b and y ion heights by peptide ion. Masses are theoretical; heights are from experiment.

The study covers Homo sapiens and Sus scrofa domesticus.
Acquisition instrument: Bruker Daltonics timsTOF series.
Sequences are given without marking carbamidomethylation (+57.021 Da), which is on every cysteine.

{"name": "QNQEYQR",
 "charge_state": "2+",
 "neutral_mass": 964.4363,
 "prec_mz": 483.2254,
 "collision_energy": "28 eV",
 "mzs": [303.178, 371.167, 466.241, 500.210, 595.283, 723.342, 837.385],
 "intensities": [0.648, 0.477, 1.000, 0.508, 0.531, 0.867, 0.812],
 "assignment": ["y2", "b3", "y3", "b4", "y4", "y5", "y6"]}

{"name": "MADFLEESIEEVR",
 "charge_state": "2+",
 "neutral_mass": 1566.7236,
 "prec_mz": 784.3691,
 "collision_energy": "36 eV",
 "mzs": [318.112, 465.180, 532.273, 578.264, 645.357, 707.307, 732.389, 836.349, 861.431, 990.474, 1036.466, 1103.558, 1365.653],
 "intensities": [0.838, 0.401, 0.408, 0.444, 0.817, 0.895, 1.000, 0.260, 0.324, 0.479, 0.141, 0.183, 0.155],
 "assignment": ["b3", "b4", "y4", "b5", "y5", "b6", "y6", "b7", "y7", "y8", "b9", "y9", "y11"]}

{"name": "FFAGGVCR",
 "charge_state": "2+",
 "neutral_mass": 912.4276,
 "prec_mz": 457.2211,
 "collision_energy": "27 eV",
 "mzs": [295.144, 434.218, 491.239, 548.261, 619.298, 766.366],
 "intensities": [0.298, 0.115, 0.332, 0.418, 1.000, 0.250],
 "assignment": ["b2", "y3", "y4", "y5", "y6", "y7"]}

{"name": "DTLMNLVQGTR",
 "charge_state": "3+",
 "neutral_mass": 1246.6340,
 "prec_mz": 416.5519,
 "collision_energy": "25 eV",
 "mzs": [276.167, 330.166, 333.188, 461.206, 461.247, 560.315, 575.249, 673.399, 688.333, 787.442, 918.483],
 "intensities": [0.296, 0.259, 0.477, 0.125, 1.000, 0.343, 0.282, 0.231, 0.412, 0.273, 0.250],
 "assignment": ["y2", "b3", "y3", "b4", "y4", "y5", "b5", "y6", "b6", "y7", "y8"]}

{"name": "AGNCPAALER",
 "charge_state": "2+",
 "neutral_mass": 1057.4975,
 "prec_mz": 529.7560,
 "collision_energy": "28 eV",
 "mzs": [243.109, 304.162, 403.139, 417.246, 488.283, 500.192, 559.320, 571.229, 642.266, 656.373, 816.403, 930.446, 987.468],
 "intensities": [0.223, 0.152, 0.167, 0.337, 0.477, 0.183, 0.220, 0.232, 0.139, 1.000, 0.155, 0.077, 0.127],
 "assignment": ["b3", "y2", "b4", "y3", "y4", "b5", "y5", "b6", "b7", "y6", "y7", "y8", "y9"]}

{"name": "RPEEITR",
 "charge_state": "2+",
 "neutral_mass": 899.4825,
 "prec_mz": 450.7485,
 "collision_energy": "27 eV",
 "mzs": [254.161, 276.167, 389.251, 512.246, 518.293, 625.330, 647.336, 726.378, 744.389],
 "intensities": [0.546, 0.319, 0.227, 0.558, 0.166, 0.331, 0.393, 0.491, 1.000],
 "assignment": ["b2", "y2", "y3", "b4", "y4", "b5", "y5", "b6", "y6"]}

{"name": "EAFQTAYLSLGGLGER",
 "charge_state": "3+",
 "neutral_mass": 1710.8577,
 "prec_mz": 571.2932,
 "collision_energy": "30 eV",
 "mzs": [304.162, 361.183, 531.289, 588.310, 648.299, 701.394, 788.426, 811.362, 901.510],
 "intensities": [0.461, 1.000, 0.376, 0.596, 0.255, 0.362, 0.369, 0.362, 0.163],
 "assignment": ["y2", "y3", "y5", "y6", "b6", "y7", "y8", "b7", "y9"]}

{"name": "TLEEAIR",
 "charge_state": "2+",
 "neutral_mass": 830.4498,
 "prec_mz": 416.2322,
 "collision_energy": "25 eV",
 "mzs": [288.203, 344.182, 359.240, 473.224, 488.283, 617.325, 730.409],
 "intensities": [0.114, 0.159, 0.180, 0.104, 0.275, 1.000, 0.159],
 "assignment": ["y2", "b3", "y3", "b4", "y4", "y5", "y6"]}

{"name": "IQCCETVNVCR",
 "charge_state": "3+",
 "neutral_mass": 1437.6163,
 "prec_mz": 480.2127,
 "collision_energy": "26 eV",
 "mzs": [242.150, 335.150, 402.181, 434.218, 548.261, 562.211, 647.329, 691.254, 748.377, 792.302, 877.420],
 "intensities": [0.178, 0.422, 0.220, 0.292, 1.000, 0.117, 0.298, 0.135, 0.154, 0.166, 0.151],
 "assignment": ["b2", "y2", "b3", "y3", "y4", "b4", "y5", "b5", "y6", "b6", "y7"]}

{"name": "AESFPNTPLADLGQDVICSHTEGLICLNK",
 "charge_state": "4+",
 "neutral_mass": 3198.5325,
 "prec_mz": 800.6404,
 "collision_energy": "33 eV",
 "mzs": [288.119, 324.181, 374.240, 435.187, 524.279, 532.240, 534.270, 636.324, 646.283, 647.354, 716.340, 747.331, 772.882, 817.460, 822.416, 844.384, 879.929, 943.959, 946.503, 957.468, 972.469, 1028.505, 1029.011, 1047.550, 1086.525, 1122.043, 1143.532, 1178.585, 1184.609, 1227.112, 1256.616, 1271.641],
 "intensities": [0.248, 0.318, 0.077, 0.283, 0.227, 0.164, 0.175, 0.234, 0.500, 0.224, 0.315, 0.482, 0.615, 0.035, 0.521, 0.133, 0.699, 0.234, 0.091, 0.150, 1.000, 0.126, 0.087, 0.150, 0.294, 0.297, 0.112, 0.073, 0.129, 0.231, 0.108, 0.035],
 "assignment": ["b3", "y5(2+)", "y3", "b4", "y9(2+)", "b5", "y4", "y11(2+)", "b6", "y5", "y12(2+)", "b7", "y13(2+)", "y7", "y14(2+)", "b8", "y15(2+)", "y16(2+)", "y8", "b9", "y17(2+)", "b10", "y18(2+)", "y9", "y19(2+)", "y20(2+)", "b11", "y21(2+)", "y10", "y22(2+)", "b12", "y11"]}

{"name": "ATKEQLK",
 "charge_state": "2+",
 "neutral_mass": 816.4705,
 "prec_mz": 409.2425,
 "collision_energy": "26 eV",
 "mzs": [260.197, 388.255, 430.230, 517.298, 558.288, 645.393, 746.441],
 "intensities": [0.778, 0.889, 0.750, 0.847, 0.861, 0.750, 1.000],
 "assignment": ["y2", "y3", "b4", "y4", "b5", "y5", "y6"]}

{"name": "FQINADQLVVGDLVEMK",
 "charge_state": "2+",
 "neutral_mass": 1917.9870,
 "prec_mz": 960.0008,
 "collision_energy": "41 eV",
 "mzs": [276.134, 389.218, 407.196, 506.264, 574.298, 689.325, 734.375, 791.397, 817.384, 890.465, 930.468, 989.534, 1029.536, 1102.618, 1128.605, 1230.676, 1345.703],
 "intensities": [0.667, 0.633, 0.489, 0.522, 1.000, 0.511, 0.511, 0.700, 0.256, 0.778, 0.722, 0.533, 0.222, 0.100, 0.656, 0.444, 0.511],
 "assignment": ["b2", "b3", "y3", "y4", "b5", "b6", "y6", "y7", "b7", "y8", "b8", "y9", "b9", "y10", "b10", "y11", "y12"]}